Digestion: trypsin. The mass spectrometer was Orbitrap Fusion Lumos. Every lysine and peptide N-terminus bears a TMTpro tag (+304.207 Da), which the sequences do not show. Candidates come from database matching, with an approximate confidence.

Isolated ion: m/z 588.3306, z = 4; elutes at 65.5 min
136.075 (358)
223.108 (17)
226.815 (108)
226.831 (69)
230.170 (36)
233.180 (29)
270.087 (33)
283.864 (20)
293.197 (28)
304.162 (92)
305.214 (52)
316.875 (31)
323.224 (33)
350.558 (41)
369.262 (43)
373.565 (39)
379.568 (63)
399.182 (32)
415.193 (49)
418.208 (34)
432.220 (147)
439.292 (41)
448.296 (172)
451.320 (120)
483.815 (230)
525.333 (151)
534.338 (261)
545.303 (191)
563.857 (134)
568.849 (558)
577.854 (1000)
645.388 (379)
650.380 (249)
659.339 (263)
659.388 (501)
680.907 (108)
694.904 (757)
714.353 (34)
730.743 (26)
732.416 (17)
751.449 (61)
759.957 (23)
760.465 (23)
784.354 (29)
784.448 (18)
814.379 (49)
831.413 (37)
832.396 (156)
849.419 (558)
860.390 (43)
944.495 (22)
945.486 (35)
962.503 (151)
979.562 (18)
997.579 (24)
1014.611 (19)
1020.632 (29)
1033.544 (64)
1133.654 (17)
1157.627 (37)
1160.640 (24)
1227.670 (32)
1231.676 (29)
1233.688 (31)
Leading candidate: KGTATSYAIW[Trp->Kynurenin]NLQER - good
PTMs: oxidation to kynurenine on W10
Elemental formula: C92[13C]14H170N24[15N]4O31
Matched intensity: 74%
Bond coverage: 11 of 14
From protein: Large ribosomal subunit assembly factor BipA (typA, Q6MRF0)
Residues: 494-508
Taxon: Bdellovibrio bacteriovorus
Measured neutral mass: 2349.293 Da
Annotated peaks: 136.075 = Y immonium, 304.162 = y2+, 305.214 = cleaved tag, 369.262 = b1++, 415.193 = y3-NH3+, 418.208 = internal IW[Trp->Kynurenin]N, 432.220 = y3+, 439.292 = b3-H2O++, 448.296 = b3++, 483.815 = b4++, 525.333 = b5-H2O++, 534.338 = b5++, 545.303 = y4+, 568.849 = b6-H2O++, 577.854 = b6++, 650.380 = b7-H2O++, 659.388 = b7++, 694.904 = b8++, 751.449 = b9++, 831.413 = y6-H2O+, 832.396 = y6-NH3+, 849.419 = y6+, 944.495 = y7-H2O+, 945.486 = y7-NH3+, 962.503 = y7+, 1033.544 = y8+